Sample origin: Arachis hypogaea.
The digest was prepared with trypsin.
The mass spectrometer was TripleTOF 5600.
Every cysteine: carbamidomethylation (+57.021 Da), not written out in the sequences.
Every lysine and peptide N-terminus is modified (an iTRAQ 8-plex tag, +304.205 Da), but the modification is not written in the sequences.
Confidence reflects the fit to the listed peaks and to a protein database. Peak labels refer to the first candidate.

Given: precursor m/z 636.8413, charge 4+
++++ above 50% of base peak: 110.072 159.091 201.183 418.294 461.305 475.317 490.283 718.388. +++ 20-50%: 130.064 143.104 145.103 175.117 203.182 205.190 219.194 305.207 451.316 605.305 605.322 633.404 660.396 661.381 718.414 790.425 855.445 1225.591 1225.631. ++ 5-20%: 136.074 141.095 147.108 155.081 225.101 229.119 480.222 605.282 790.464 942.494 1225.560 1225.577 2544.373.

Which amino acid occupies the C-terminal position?
Arginine, i.e. R.

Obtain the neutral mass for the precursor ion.
The expression (m/z − 1.00728) × 4 evaluates to 2543.336 Da.

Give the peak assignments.
175.117 (y1), 490.283 (y4), 605.305 (y5), 718.388 (y6), 855.445 (y7), 1225.591 (y11), 418.294 (b1), 475.317 (b2), 660.396 (b6^2), 633.404 (a3), 2544.373 (precursor), 155.081 (int. PG), 229.119 (int. LD), 110.072 (imm. H), 159.091 (imm. W)

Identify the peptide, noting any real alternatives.
LGWEPKPGESHLDAMLR
Confidence in the match: 99%

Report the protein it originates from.
Aminopeptidase (Ahy_A08g038721, A0A445BU74), residues 646 to 662; number of other genes with the same peptide: 2.

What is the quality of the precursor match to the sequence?
Calculated m/z 636.8518 implies an error of -16.4 ppm.